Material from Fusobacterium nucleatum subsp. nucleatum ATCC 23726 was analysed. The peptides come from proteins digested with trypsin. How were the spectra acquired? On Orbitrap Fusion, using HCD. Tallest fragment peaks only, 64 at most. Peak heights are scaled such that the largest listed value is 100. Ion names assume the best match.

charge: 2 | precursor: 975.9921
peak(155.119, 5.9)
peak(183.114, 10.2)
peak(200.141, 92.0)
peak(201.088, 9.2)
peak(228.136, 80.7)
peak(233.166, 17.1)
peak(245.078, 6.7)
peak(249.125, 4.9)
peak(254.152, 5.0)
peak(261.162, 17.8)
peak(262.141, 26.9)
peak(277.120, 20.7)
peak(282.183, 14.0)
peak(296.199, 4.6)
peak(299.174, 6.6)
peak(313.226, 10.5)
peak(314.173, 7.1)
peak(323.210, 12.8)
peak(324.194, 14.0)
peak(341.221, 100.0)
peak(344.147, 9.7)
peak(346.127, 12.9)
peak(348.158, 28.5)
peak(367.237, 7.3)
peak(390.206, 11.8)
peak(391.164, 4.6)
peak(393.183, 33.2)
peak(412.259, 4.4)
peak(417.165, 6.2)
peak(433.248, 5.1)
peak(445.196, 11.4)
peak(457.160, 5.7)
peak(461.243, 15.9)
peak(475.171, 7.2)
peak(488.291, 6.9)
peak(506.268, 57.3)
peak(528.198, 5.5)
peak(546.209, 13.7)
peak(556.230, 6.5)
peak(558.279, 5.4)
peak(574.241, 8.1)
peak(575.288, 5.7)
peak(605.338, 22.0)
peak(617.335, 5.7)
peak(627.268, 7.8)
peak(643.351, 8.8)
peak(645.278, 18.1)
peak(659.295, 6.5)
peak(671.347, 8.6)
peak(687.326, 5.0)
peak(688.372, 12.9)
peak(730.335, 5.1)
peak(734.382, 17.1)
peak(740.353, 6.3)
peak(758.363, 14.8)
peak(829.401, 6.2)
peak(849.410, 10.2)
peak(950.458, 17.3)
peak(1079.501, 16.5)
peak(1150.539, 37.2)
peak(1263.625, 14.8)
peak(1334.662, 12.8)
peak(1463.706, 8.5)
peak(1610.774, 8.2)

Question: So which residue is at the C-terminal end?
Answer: K, that is, lysine.

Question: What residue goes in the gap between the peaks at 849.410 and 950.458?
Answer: Here the gap is 101.048, a match for threonine (T) with its residue mass of 101.048.

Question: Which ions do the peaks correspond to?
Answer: 262.14 -> y2 +DK, 393.18 -> y3 +M, 506.27 -> y4 +L, 605.34 -> y5 +V, 734.38 -> y6 +E, 849.41 -> y7 +D, 950.46 -> y8 +T, 1079.50 -> y9 +E, 1150.54 -> y10 +A, 1263.63 -> y11 +I, 1334.66 -> y12 +A, 1463.71 -> y13 +E, 1610.77 -> y14 +F, 228.14 -> b2 +NL, 341.22 -> b3 +L, 488.29 -> b4 +F, 617.34 -> b5 +E, 688.37 -> b6 +A, 323.21 -> b3-H2O, 324.19 -> b3-NH3, 671.35 -> b6-NH3, 200.14 -> a2, 313.23 -> a3, 201.09 -> internal EA, 233.17 -> internal LF-CO, 245.08 -> internal DE, 249.13 -> internal FE-CO, 261.16 -> internal LF, 277.12 -> internal FE, 314.17 -> internal EAI, 344.15 -> internal DEV, 346.13 -> internal ETD, 348.16 -> internal FEA, 390.21 -> internal LFE, 417.17 -> internal AETD, 445.20 -> internal TDEV, 461.24 -> internal LFEA, 475.17 -> internal ETDE

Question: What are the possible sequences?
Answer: NLLFEAIAETDEVLMDK
Probability: 99%